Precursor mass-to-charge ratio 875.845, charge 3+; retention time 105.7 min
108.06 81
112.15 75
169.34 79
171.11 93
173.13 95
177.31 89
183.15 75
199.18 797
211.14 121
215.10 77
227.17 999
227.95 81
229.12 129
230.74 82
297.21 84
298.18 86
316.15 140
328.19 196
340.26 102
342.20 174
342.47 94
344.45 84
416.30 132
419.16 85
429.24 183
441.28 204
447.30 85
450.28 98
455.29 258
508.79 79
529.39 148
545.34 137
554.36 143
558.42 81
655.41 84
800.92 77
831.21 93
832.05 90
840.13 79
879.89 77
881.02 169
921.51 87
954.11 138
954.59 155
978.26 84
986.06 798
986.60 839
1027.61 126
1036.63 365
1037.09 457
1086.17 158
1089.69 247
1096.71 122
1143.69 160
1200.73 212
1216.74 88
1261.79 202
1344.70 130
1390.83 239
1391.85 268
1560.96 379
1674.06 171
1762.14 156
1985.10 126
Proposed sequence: LLLDVTPLSLGIETAGGVM(ox)TVLIKR (0.90)
PTMs: oxidation on M19
Theoretical neutral mass: 2624.5187 Da
Source protein: Heat shock cognate 71 kDa protein (HSPA8, P11142)
Protein positions: 392-416
Residues the ladder does not order: P7-L8, S9-A15, G16-V21, I23-R25
Interpreted peaks:
108.06 81 ?
112.15 75 ?
169.34 79 ?
171.11 93 ?
173.13 95 ?
177.31 89 ?
183.15 75 ?
199.18 797 a_2
211.14 121 ?
215.10 77 ?
227.17 999 b_2
227.95 81 ?
229.12 129 ?
230.74 82 ?
297.21 84 ?
298.18 86 int. VTP
316.15 140 int. DVT
328.19 196 int. LDV
340.26 102 b_3
342.20 174 int. LLD
342.47 94 ?
344.45 84 ?
416.30 132 y_3
419.16 85 ?
429.24 183 int. LDVT
441.28 204 int. LLDV
447.30 85 ?
450.28 98 ?
455.29 258 b_4
508.79 79 ?
529.39 148 y_4
545.34 137 y_10 2+
554.36 143 b_5
558.42 81 ?
655.41 84 b_6
800.92 77 ?
831.21 93 ?
832.05 90 ?
840.13 79 ?
879.89 77 ?
881.02 169 y_17 2+
921.51 87 ?
954.11 138 ?
954.59 155 ?
978.26 84 ?
986.06 798 y_19 2+
986.60 839 ?
1027.61 126 y_20-H2O 2+
1036.63 365 ?
1037.09 457 ?
1086.17 158 ?
1089.69 247 ?
1096.71 122 ?
1143.69 160 ?
1200.73 212 ?
1216.74 88 ?
1261.79 202 ?
1344.70 130 ?
1390.83 239 ?
1391.85 268 ?
1560.96 379 ?
1674.06 171 ?
1762.14 156 ?
1985.10 126 ?

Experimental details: Species of origin: Homo sapiens. The spectra were recorded with HCD fragmentation.